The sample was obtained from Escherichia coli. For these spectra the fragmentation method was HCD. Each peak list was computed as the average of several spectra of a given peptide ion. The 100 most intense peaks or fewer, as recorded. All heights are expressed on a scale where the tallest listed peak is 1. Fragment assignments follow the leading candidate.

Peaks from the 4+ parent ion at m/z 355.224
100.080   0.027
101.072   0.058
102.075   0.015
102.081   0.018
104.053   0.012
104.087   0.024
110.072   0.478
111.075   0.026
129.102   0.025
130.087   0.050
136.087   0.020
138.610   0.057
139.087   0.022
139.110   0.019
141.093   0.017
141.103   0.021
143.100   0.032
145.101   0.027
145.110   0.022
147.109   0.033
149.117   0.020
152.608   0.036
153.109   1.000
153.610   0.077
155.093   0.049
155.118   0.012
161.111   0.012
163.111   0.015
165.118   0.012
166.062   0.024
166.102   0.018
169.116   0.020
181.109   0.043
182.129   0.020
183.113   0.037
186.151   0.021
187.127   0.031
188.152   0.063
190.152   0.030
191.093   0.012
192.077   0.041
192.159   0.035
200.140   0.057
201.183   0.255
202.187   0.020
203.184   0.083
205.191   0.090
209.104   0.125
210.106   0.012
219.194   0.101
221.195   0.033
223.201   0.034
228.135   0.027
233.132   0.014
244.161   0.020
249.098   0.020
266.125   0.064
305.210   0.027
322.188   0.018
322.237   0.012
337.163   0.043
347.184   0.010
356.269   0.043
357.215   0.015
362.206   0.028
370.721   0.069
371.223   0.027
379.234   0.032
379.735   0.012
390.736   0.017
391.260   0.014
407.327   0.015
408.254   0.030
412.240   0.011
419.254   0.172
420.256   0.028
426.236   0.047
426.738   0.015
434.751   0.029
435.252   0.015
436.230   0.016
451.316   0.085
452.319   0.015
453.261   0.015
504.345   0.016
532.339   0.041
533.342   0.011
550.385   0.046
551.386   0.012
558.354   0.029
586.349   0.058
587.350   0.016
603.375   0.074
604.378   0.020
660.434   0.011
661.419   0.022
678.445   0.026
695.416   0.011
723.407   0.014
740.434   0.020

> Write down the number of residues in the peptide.
It contains 7 residues.

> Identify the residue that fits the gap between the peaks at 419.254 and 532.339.
Taking the difference yields 113.085, in agreement with leucine or isoleucine (L/I), residue mass 113.084.

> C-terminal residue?
It is lysine (K).

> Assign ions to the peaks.
101.072 -> imm(Q), 102.075 -> imm(Q) iso1, 110.072 -> imm(H), 111.075 -> imm(H) iso1, 305.210 -> tag ion, 322.188 -> int IAH, 337.163 -> int AHQ, 362.206 -> b4-NH3²⁺, 370.721 -> b4²⁺, 371.223 -> b4²⁺ iso1, 391.260 -> a1, 408.254 -> y4²⁺, 419.254 -> b1, 420.256 -> b1 iso1, 426.236 -> b5-NH3²⁺, 426.738 -> b5-NH3²⁺ iso1, 434.751 -> b5²⁺, 435.252 -> b5²⁺ iso1, 436.230 -> int AHQV, 451.316 -> y1, 452.319 -> y1 iso1, 504.345 -> a2, 532.339 -> b2, 533.342 -> b2 iso1, 550.385 -> y2, 551.386 -> y2 iso1, 586.349 -> b3-NH3, 587.350 -> b3-NH3 iso1, 603.375 -> b3, 604.378 -> b3 iso1, 660.434 -> y3-H2O, 661.419 -> y3-NH3, 678.445 -> y3, 723.407 -> b4-NH3, 740.434 -> b4

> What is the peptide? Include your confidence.
* [iTRAQ8plex]-NIAHQVK[iTRAQ8plex] - confident, 99%

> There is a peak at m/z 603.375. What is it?
The annotation at m/z 603.375 is b3, which stands for the first 3 residues (NIA), charge 1+.

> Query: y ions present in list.
y1, y2, y3 and y4.

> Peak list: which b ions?
b1, b2, b3, b4 and b5.